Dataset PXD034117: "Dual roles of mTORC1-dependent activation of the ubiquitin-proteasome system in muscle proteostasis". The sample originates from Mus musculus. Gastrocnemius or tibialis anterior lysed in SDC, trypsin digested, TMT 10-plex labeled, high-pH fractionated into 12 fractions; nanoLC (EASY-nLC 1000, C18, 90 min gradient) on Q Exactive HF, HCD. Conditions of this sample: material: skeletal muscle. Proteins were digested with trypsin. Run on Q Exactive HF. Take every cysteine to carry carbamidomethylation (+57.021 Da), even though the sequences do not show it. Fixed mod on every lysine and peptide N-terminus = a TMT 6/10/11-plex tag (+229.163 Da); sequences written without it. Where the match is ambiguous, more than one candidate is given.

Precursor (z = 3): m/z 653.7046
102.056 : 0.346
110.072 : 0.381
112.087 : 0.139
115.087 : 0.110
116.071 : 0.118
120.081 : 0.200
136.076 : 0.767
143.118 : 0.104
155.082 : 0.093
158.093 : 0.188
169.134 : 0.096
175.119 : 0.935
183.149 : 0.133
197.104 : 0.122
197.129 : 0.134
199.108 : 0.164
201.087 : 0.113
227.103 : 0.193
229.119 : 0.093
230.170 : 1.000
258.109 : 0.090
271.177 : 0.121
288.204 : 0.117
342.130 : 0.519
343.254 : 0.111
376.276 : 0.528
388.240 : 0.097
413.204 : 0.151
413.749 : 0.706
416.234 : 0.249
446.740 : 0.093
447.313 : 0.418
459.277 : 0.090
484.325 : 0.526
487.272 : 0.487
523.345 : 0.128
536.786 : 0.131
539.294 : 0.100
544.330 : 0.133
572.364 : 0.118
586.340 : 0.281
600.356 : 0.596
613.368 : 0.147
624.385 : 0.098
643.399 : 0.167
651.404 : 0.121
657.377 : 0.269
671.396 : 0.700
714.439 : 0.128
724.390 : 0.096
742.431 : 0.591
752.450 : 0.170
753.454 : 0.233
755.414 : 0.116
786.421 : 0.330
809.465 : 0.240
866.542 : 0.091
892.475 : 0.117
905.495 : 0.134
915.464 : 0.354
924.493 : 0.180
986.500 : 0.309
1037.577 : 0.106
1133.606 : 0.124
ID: GEALAAYLDGREPVLR, probability 0.99
Mods: only the fixed ones
Chemical formula: C84[13C]4H144N23[15N]O26
Theoretical neutral mass: 1958.0788 Da
Error: +6.7 ppm
Explained intensity: 61%
Backbone bonds with an ion: 11 of 15
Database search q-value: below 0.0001
Annotation:
102.056 : 0.346 <imm E>
110.072 : 0.381 <unassigned>
112.087 : 0.139 <imm R-NH3>
115.087 : 0.110 <unassigned>
116.071 : 0.118 <unassigned>
120.081 : 0.200 <unassigned>
136.076 : 0.767 <imm Y>
143.118 : 0.104 <unassigned>
155.082 : 0.093 <unassigned>
158.093 : 0.188 <y1-NH3>
169.134 : 0.096 <internal-PV-CO>
175.119 : 0.935 <y1>
183.149 : 0.133 <unassigned>
197.104 : 0.122 <unassigned>
197.129 : 0.134 <internal-PV>
199.108 : 0.164 <internal-EP-CO>
201.087 : 0.113 <internal-EA>
227.103 : 0.193 <internal-EP>
229.119 : 0.093 <internal-LD>
230.170 : 1.000 <intact tag>
258.109 : 0.090 <unassigned>
271.177 : 0.121 <y2-NH3>
288.204 : 0.117 <y2>
342.130 : 0.519 <unassigned>
343.254 : 0.111 <unassigned>
376.276 : 0.528 <unassigned>
388.240 : 0.097 <a2>
413.204 : 0.151 <unassigned>
413.749 : 0.706 <y7(2+)>
416.234 : 0.249 <b2>
446.740 : 0.093 <unassigned>
447.313 : 0.418 <unassigned>
459.277 : 0.090 <a3>
484.325 : 0.526 <y4>
487.272 : 0.487 <b3>
523.345 : 0.128 <unassigned>
536.786 : 0.131 <unassigned>
539.294 : 0.100 <unassigned>
544.330 : 0.133 <unassigned>
572.364 : 0.118 <a4>
586.340 : 0.281 <unassigned>
600.356 : 0.596 <b4>
613.368 : 0.147 <y5>
624.385 : 0.098 <unassigned>
643.399 : 0.167 <a5>
651.404 : 0.121 <unassigned>
657.377 : 0.269 <unassigned>
671.396 : 0.700 <b5>
714.439 : 0.128 <a6>
724.390 : 0.096 <unassigned>
742.431 : 0.591 <b6>
752.450 : 0.170 <unassigned>
753.454 : 0.233 <unassigned>
755.414 : 0.116 <unassigned>
786.421 : 0.330 <unassigned>
809.465 : 0.240 <y7-NH3>
866.542 : 0.091 <unassigned>
892.475 : 0.117 <unassigned>
905.495 : 0.134 <b7>
915.464 : 0.354 <unassigned>
924.493 : 0.180 <y8-NH3>
986.500 : 0.309 <unassigned>
1037.577 : 0.106 <y9-NH3>
1133.606 : 0.124 <b9>